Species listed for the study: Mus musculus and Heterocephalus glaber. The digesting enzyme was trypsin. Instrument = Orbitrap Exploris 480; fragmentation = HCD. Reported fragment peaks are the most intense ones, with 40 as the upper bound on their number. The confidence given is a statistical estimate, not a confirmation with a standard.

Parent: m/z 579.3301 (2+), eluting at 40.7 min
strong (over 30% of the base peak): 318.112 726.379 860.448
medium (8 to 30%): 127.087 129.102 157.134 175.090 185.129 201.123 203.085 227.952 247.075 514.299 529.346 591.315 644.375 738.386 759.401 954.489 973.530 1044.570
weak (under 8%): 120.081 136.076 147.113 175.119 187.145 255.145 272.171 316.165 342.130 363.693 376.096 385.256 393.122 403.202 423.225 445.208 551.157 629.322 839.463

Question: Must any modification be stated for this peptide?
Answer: Yes, the peptide carries deamidation on N6.

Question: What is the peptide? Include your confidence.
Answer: IALTDN[Deamidated]GLIAR, 99%

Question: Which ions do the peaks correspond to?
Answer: y8 (860.448); y7 (759.401); y6 (644.375); b2 (185.129); y5 (529.346); y9 (973.530); a2 (157.134); y10 (1044.570); y1 (175.119)

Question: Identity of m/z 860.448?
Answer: The ion observed at m/z 860.448 is y8. It represents the last 8 residues (TDNGLIAR), charge 1+.